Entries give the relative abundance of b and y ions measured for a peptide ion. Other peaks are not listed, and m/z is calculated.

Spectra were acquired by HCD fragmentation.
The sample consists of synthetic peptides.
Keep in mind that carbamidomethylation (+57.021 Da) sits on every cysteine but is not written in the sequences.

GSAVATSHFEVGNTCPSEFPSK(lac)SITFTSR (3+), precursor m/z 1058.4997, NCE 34
175.119	149	y_1
262.151	37	y_2
315.166	55	b_4
363.199	76	y_3
510.267	71	y_4
598.320	126	y_10^2
611.315	147	y_5
671.854	43	y_11^2
679.820	52	b_14^2
711.342	37	b_8
724.399	54	y_6
811.431	180	y_7
828.417	49	y_14^2
858.410	63	b_9
987.453	162	b_10
1011.547	127	y_8
1015.978	162	y_17^2
1086.521	210	b_11
1098.579	125	y_9
1143.543	58	b_12
1195.632	999	y_10
1257.586	97	b_13
1342.700	267	y_11
1358.634	50	b_14
1471.743	62	y_12
1558.775	51	y_13
1655.828	214	y_14

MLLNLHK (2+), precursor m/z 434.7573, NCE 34
147.113	376	y_1
245.132	326	b_2
284.172	889	y_2
312.695	22	y_5^2
358.216	26	b_3
369.237	49	y_6^2
397.256	252	y_3
472.259	18	b_4
511.299	438	y_4
585.343	16	b_5
624.383	999	y_5
737.467	475	y_6

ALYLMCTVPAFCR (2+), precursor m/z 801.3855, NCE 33
175.119	381	y_1
185.128	290	b_2
348.192	556	b_3
650.308	999	y_5
749.376	266	y_6
850.424	349	y_7
1010.455	773	y_8
1141.495	839	y_9
1254.579	361	y_10

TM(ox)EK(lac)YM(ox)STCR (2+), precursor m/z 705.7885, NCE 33
175.119	999	y_1
249.090	605	b_2
378.133	514	b_3
655.265	167	y_9^2

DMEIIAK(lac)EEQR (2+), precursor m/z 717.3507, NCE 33
175.119	350	y_1
247.075	542	b_2
303.178	133	y_2
376.117	879	b_3
432.220	94	y_3
489.201	214	b_4
561.263	179	y_4
761.379	372	y_5
832.416	921	y_6
945.500	999	y_7
1058.584	289	y_8
1187.627	187	y_9

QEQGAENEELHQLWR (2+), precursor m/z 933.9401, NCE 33
175.119	999	y_1
258.108	330	b_2
361.198	301	y_2
386.167	89	b_3
474.282	362	y_3
602.341	519	y_4
612.810	87	y_9^2
739.400	651	y_5
846.884	88	b_14^2
852.484	392	y_6
981.526	391	y_7
1110.569	310	y_8
1224.612	608	y_9
1353.655	324	y_10
1424.692	197	y_11
1481.713	492	y_12

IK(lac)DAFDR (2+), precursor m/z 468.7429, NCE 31
175.119	346	y_1
290.146	19	y_2
314.207	91	b_2
412.201	163	y_6^2
429.234	54	b_3
437.214	44	y_3
500.271	8	b_4
508.251	256	y_4
623.278	999	y_5
647.340	83	b_5
762.367	16	b_6
823.394	705	y_6